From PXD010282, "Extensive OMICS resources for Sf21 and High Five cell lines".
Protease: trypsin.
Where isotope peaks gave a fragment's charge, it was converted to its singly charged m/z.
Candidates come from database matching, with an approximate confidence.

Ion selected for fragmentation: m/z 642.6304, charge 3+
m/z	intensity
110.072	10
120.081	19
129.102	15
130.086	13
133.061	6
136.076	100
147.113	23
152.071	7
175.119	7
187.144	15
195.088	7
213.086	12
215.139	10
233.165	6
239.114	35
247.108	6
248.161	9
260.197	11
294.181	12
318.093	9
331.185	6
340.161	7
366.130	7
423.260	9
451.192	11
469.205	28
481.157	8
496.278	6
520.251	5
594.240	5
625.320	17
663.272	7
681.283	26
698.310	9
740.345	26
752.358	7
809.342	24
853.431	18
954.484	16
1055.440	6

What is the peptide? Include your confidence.
- THTEPDQYTLDSDYIK | 99%

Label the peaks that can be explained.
{"y1 +K": 147.113, "y2 +I": 260.197, "y3 +Y": 423.260, "y5 +SD": 625.320, "y6 +D": 740.345, "y7 +L": 853.431, "y8 +T": 954.484, "b2 +TH": 239.114, "b3 +T": 340.161, "b4 +E": 469.205, "b6 +PD": 681.283, "b7 +Q": 809.342, "y1-H2O": 129.102, "y1-NH3": 130.086, "b4-H2O": 451.192, "b6-H2O": 663.272, "b9-H2O": 1055.440, "TL-CO internal": 187.144, "PD internal": 213.086, "TL internal": 215.139, "DSD internal": 318.093, "SDY internal": 366.130, "DSDY internal": 481.157, "H immonium": 110.072, "Y immonium": 136.076}

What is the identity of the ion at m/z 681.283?
Peak at m/z 681.283, assigned b6: the first 6 residues (THTEPD), charge 1+.

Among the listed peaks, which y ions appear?
y1, y2, y3, y5, y6, y7 and y8.